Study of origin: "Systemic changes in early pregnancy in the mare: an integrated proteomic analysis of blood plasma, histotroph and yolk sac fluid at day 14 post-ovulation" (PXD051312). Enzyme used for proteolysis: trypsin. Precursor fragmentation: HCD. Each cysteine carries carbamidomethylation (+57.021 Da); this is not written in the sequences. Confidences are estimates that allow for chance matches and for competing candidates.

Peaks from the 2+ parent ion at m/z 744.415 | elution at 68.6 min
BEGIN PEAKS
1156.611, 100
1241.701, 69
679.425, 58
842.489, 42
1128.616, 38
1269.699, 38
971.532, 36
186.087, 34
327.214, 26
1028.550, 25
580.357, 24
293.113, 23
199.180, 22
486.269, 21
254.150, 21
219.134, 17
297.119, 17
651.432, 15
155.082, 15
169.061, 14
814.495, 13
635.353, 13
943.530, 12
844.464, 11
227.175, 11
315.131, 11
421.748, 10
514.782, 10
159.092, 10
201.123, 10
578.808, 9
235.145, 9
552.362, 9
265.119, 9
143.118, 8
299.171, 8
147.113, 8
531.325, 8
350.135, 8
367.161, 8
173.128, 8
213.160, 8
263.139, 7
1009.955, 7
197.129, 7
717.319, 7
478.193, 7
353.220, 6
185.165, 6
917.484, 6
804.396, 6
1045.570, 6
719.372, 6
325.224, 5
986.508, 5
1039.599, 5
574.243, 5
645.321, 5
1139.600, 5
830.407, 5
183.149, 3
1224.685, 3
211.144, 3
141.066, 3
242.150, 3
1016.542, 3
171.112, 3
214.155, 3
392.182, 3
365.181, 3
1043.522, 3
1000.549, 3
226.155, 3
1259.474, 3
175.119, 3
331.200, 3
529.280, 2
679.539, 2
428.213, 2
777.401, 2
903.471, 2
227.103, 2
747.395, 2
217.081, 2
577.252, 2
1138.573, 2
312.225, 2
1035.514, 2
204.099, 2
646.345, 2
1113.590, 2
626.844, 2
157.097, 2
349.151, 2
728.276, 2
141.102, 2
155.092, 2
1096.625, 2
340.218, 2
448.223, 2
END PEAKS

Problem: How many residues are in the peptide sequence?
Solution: Its length is 14 residues.

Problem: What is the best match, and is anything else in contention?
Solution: {"GLRPGVVYEGQLIS": "firm, 99%"}

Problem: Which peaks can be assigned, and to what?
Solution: a2 143.12, int(PG) 155.08, int(GV) 157.10, b2 171.11, int(GQ) 186.09, int(LI-CO) 199.18, y2-H2O 201.12, int(QL-CO) 214.16, y2 219.13, int(LI) 227.18, int(VY-CO) 235.15, int(QL) 242.15, int(PGV) 254.15, int(VY) 263.14, int(YE-CO) 265.12, int(YE) 293.11, int(EGQ-H2O) 297.12, int(GQL) 299.17, int(EGQ) 315.13, b3 327.21, b7 2+ 340.22, int(YEG) 350.14, int(PGVV) 353.22, int(VYE) 392.18, b8 2+ 421.75, int(EGQL) 428.21, int(YEGQ) 478.19, b9 2+ 486.27, b10 2+ 514.78, a6 552.36, b11 2+ 578.81, b6 580.36, b12-NH3 2+ 626.84, b12 2+ 635.35, int(PGVVYE) 645.32, y6 646.35, a7 651.43, b7 679.43, a8 814.50, b8 842.49, a9 943.53, b9 971.53, b10 1028.55, a11 1128.62, b11 1156.61, a12 1241.70, b12 1269.70

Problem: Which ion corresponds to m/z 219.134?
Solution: m/z 219.134 is due to y2, that is, the last 2 residues (IS), charge 1+.

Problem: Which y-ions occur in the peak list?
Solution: y2 and y6.

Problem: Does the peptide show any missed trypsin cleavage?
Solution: No, none.